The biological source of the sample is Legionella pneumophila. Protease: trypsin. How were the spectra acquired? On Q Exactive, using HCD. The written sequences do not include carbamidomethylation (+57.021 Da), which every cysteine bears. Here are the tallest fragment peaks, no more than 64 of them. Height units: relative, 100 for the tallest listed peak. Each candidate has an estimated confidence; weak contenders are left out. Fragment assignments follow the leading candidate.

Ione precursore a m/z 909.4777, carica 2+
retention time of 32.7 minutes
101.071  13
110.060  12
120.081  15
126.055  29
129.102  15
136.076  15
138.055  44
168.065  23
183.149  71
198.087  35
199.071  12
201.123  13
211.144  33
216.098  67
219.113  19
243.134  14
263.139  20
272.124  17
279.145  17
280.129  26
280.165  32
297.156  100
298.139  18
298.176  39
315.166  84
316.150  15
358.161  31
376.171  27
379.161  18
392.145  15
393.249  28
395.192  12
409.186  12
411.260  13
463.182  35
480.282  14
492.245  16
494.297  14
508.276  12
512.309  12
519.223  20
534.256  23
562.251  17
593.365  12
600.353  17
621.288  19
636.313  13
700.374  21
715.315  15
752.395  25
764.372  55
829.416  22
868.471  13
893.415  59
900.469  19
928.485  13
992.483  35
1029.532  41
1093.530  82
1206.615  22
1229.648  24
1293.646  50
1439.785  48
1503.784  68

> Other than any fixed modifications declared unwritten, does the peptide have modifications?
Yes, it is modified: oxidation on M15.

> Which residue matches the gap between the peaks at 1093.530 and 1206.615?
The peaks are 113.085 apart, matching leucine or isoleucine (L/I) with residue mass 113.084.

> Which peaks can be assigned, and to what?
a1 = 101.071, int. PI-CO = 183.149, b2-H2O = 198.087, b2-NH3 = 199.071, int. IS = 201.123, int. PI = 211.144, b2 = 216.098, int. PIS-H2O = 280.165, b3-H2O = 297.156, b3-NH3 = 298.139, int. PIS = 298.176, b3 = 315.166, b4-NH3 = 395.192, y3 = 409.186, int. PISI = 411.260, b5-NH3 = 508.276, int. PISIT = 512.309, y5 = 636.313, y7-CH4SO = 700.374, y14 2+ = 752.395, y7 = 764.372, y8-CH4SO = 829.416, y8 = 893.415, precursor-H2O 2+ = 900.469, y9-CH4SO = 928.485, y9 = 992.483, y10-CH4SO = 1029.532, y10 = 1093.530, y11 = 1206.615, y12-CH4SO = 1229.648, y12 = 1293.646, y14-CH4SO = 1439.785, y14 = 1503.784

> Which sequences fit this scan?
#1 QSVPISITVEGANIM[Oxidation]SR (99%)

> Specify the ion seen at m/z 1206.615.
The peak at m/z 1206.615 comes from y11, that is, the last 11 residues (ITVEGANIMSR), charge 1+.

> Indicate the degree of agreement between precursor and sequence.
The expected m/z is 909.4749, making the error +3.1 ppm.

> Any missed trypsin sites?
The peptide contains none.